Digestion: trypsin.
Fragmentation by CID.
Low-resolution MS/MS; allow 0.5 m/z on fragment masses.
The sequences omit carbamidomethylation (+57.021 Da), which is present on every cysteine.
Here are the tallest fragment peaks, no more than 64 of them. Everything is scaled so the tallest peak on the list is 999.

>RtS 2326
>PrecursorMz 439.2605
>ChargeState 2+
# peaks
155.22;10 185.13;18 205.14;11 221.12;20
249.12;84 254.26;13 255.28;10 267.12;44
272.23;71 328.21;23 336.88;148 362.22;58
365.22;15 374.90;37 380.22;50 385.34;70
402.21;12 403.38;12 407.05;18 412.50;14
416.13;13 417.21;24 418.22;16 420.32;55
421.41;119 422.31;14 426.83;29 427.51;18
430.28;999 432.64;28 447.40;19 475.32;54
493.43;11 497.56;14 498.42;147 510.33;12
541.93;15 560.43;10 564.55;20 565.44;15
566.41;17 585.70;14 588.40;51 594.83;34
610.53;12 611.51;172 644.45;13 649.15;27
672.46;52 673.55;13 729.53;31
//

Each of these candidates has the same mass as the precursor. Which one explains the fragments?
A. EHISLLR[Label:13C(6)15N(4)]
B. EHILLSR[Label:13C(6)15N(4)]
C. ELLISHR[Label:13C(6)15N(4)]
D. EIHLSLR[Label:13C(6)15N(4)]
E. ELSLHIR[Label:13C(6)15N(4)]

B; EHILLSR[Label:13C(6)15N(4)].

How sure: almost certain, 99%
Peak annotations: b2-H2O = 249.12; b2 = 267.12; y2 = 272.23; b3-H2O = 362.22; y6++ = 374.90; b3 = 380.22; y3 = 385.34; p-H2O++ = 430.28; b4-H2O = 475.32; y4 = 498.42; b5-H2O = 588.40; y5 = 611.51